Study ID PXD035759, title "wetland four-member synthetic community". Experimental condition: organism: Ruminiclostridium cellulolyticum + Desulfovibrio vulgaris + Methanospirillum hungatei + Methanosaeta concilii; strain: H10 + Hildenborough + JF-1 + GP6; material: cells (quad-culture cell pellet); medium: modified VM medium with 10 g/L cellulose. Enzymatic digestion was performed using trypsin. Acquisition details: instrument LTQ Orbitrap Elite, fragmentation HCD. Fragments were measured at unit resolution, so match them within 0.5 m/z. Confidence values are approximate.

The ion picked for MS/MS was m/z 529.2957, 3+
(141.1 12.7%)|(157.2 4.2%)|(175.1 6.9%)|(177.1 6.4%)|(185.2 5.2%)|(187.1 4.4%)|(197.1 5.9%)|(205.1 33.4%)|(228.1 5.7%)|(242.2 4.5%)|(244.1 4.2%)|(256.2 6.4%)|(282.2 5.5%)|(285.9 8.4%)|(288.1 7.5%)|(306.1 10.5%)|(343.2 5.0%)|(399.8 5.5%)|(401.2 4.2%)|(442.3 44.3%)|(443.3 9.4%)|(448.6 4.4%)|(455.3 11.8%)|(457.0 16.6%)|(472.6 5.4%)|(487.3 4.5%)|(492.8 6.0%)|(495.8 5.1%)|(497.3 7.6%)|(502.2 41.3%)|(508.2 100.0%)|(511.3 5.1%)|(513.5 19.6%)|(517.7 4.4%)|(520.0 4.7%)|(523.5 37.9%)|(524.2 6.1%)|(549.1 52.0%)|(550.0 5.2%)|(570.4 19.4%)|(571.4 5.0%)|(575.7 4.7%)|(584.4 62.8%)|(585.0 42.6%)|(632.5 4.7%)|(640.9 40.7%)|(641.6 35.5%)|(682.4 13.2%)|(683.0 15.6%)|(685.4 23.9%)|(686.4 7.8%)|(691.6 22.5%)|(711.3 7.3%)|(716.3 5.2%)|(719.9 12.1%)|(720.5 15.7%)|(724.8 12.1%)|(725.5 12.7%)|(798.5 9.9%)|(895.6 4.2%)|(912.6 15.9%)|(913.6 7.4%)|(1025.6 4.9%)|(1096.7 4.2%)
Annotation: 175.1 (y1+) | 442.3 (y4+) | 570.4 (y5+) | 285.9 (y5++) | 685.4 (y6+) | 798.5 (y7+) | 399.8 (y7++) | 912.6 (y8+) | 457.0 (y8++) | 1025.6 (y9+) | 513.5 (y9++) | 1096.7 (y10+) | 549.1 (y10++) | 584.4 (y11++) | 640.9 (y12++) | 691.6 (y13++) | 719.9 (y14++) | 205.1 (b2+) | 306.1 (b3+) | 157.2 (y1-H2O+) | 895.6 (y8-NH3+) | 682.4 (y13-H2O++) | 187.1 (b2-H2O+) | 288.1 (b3-H2O+) | 401.2 (b4-H2O+) | 177.1 (a2+) | 523.5 (parent-H2O+++) | 443.3 (y4+ 13C) | 571.4 (y5+ 13C) | 686.4 (y6+ 13C) | 913.6 (y8+ 13C)
Top hit: M[Oxidation]GTLAALNLDKPAVR - high
Theoretical neutral mass: 1584.8658 Da | Error: -0.3 ppm | Matched intensity: 55% | Cleavages seen: 12 of 14 | Protein match: FAD-dependent pyridine nucleotide-disulphide oxidoreductase (Ccel_2483, B8I646)